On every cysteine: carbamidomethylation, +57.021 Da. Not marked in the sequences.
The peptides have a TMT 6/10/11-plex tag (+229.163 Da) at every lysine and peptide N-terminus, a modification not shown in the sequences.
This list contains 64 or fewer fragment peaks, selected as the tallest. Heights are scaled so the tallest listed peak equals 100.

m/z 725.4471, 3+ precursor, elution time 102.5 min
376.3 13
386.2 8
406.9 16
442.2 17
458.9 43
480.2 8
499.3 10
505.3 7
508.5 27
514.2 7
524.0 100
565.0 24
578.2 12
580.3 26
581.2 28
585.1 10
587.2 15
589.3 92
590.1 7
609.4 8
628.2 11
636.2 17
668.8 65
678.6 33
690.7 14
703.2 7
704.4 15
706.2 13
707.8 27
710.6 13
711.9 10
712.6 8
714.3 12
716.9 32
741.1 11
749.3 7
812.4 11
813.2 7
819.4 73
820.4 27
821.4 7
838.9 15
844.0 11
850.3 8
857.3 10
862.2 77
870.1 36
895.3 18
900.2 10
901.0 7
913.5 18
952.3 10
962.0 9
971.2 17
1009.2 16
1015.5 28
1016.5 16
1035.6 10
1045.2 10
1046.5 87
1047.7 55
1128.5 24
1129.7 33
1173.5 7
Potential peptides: {"YISLLPVIPVTLHLNPR": "firm, 99%"}
Mods: only the fixed ones; Molecular formula: C101[13C]4H173N24[15N]O24; Calculated monoisotopic mass: 2173.3190 Da; Error: +0.2 ppm; Cleavages seen: 8 of 16; Organism: Mus musculus; Measured neutral mass: 2173.319 Da
Ions assigned:
386.2 → y3
524.0 → y9^2
565.0 → b8^2
580.3 → y10^2
636.2 → y5
678.6 → y12^2
704.4 → b11-H2O^2
706.2 → b4
749.3 → y6
819.4 → b5
820.4 → b5+i
850.3 → y7
1015.5 → b7
1016.5 → b7+i
1046.5 → y9

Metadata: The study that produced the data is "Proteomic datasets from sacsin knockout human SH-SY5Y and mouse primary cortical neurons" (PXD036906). Taxon: Mus musculus. Protease used: trypsin. Fragmentation used: CID. The fragment scans are low resolution (about ±0.5 m/z).